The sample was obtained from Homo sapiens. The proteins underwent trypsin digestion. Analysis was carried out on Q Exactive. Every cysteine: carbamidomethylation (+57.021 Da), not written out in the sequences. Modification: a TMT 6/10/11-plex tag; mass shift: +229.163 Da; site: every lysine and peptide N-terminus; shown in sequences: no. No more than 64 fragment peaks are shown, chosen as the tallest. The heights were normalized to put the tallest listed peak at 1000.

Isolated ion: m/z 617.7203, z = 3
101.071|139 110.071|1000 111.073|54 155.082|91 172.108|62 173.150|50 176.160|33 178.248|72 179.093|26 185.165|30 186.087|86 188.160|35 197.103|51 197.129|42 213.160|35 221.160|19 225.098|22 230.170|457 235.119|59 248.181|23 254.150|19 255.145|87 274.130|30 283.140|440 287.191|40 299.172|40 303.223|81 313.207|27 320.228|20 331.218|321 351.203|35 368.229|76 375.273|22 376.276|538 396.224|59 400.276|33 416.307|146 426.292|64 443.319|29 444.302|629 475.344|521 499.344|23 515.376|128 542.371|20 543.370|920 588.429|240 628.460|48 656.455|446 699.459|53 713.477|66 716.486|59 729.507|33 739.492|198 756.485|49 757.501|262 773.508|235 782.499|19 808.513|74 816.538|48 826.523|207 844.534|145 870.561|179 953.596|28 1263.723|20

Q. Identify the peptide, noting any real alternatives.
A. {"TIVITSHPGQIVK": 0.99}

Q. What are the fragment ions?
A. y1 at 376.28, y2 at 475.34, y3 at 588.43, y4 at 716.49, y5 at 773.51, y6 at 870.56, b1 at 331.22, b2 at 444.30, b3 at 543.37, b4 at 656.46, b5 at 757.50, b6 at 844.53, b10 at 1263.72, y4-NH3 at 699.46, y5-NH3 at 756.49, b2-H2O at 426.29, b5-H2O at 739.49, b6-H2O at 826.52, a1 at 303.22, a2 at 416.31, a3 at 515.38, a4 at 628.46, a5 at 729.51, a6 at 816.54, internal-PG at 155.08, internal-IV-CO at 185.17, internal-GQ at 186.09, internal-SH-CO at 197.10, internal-IV at 213.16, internal-SH at 225.10, internal-HP at 235.12, internal-PGQ at 283.14, internal-GQI at 299.17, internal-PGQI at 396.22, imm. Q at 101.07, imm. H at 110.07, cleaved tag at 230.17, imm. H iso1 at 111.07

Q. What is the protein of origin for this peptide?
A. DnaJ homolog subfamily A member 1 (DNAJA1, P31689), residues 284 to 296.

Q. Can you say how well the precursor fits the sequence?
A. Expected m/z 617.7204; deviation -0.2 ppm.

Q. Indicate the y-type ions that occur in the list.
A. y1, y2, y3, y4, y5 and y6.

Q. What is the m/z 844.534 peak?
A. mz=844.534; ion=b6; description=the first 6 residues (TIVITS), charge 1+